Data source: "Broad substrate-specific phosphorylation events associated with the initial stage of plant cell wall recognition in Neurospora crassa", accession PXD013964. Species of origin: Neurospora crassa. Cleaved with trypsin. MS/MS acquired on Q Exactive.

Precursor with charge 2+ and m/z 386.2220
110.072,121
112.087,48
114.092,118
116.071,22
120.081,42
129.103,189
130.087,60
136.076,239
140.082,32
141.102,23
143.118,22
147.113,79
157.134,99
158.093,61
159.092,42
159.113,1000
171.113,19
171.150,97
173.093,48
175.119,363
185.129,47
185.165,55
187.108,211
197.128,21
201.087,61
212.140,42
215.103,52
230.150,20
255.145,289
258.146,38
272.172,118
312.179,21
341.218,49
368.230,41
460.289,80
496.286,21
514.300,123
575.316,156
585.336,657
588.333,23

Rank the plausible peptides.
SVAELPR
Probability: 90%

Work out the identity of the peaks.
175.119 y(1); 272.172 y(2); 514.300 y(4); 585.336 y(5); 187.108 b(2); 258.146 b(3); 158.093 y(1)-NH3; 255.145 y(2)-NH3; 368.230 y(3)-NH3; 496.286 y(4)-H2O; 159.113 a(2); 230.150 a(3); 143.118 int(VA-CO); 171.113 int(VA); 173.093 int(AE-CO); 201.087 int(AE); 112.087 immonium R-NH3

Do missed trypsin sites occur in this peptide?
No.